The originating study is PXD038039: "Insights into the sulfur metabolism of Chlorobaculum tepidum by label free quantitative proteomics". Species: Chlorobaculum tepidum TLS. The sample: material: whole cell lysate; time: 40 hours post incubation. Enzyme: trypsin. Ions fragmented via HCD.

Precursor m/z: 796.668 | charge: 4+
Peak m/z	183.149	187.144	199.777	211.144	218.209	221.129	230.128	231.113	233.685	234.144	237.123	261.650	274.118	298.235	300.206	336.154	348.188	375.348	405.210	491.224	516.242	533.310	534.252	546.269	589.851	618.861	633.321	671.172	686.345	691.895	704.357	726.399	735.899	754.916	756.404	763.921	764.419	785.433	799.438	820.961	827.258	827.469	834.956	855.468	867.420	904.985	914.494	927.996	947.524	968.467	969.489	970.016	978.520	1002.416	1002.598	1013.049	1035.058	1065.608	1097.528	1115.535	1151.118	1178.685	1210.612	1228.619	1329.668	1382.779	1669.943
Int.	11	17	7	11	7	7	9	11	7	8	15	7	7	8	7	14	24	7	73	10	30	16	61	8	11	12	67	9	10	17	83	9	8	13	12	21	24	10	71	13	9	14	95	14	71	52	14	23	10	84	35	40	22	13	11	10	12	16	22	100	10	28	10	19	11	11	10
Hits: {"KELNDRVPLIGFSGAAWTLFTYAVEGGGSK": "high, 99%"}
Mods: none; Molecular formula: C146H223N37O43; Monoisotopic mass: 3182.6400 Da; Share of listed intensity explained: 77%; Bonds covered: 19 of 29; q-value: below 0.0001
Explained peaks: int PL-CO 183.149; int PL 211.144; y(2) 234.144; int TYA 336.154; y(4) 348.188; y(5) 405.210; y(6)-H2O 516.242; b(9)++ 533.310; y(6) 534.252; b(10)++ 589.851; y(7) 633.321; y(8)-H2O 686.345; b(12)++ 691.895; y(8) 704.357; b(13)-H2O++ 726.399; b(14)-H2O++ 754.916; b(6) 756.404; b(14)++ 763.921; b(14)++ iso1 764.419; b(15)++ 799.438; a(7) 827.469; b(16)++ 834.956; b(7) 855.468; y(9) 867.420; b(17)++ 927.996; y(10) 968.467; b(18)-NH3++ 970.016; b(18)++ 978.520; b(19)++ 1035.058; b(9) 1065.608; y(11)-H2O 1097.528; y(11) 1115.535; b(10) 1178.685; y(12)-H2O 1210.612; y(12) 1228.619; y(13) 1329.668; b(12) 1382.779